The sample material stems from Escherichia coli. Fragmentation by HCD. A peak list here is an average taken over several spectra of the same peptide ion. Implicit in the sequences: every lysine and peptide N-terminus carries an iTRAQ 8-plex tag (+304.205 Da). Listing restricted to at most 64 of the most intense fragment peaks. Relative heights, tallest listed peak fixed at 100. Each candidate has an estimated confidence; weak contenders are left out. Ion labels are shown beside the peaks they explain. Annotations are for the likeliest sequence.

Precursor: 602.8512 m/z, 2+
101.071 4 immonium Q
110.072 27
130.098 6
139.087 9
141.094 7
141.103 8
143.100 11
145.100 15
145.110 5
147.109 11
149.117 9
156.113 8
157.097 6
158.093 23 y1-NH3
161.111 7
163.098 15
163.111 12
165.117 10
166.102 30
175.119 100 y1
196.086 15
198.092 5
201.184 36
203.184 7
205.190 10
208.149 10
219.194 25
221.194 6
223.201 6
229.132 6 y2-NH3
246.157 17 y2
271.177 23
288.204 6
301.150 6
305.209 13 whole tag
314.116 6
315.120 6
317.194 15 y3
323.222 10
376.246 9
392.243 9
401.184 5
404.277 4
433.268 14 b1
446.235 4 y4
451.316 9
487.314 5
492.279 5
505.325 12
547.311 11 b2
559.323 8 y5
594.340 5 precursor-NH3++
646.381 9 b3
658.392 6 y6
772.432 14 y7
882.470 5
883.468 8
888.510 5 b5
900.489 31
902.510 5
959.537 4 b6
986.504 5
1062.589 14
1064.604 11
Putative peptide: QNVLEAAR
Estimated confidence: almost certain, 99%
PTMs: only the fixed ones
Elemental formula: C44[13C]7H89N16[15N]O16
Intensity explained: 34%
Bond coverage: 7 of 7
Residues the ladder does not order: none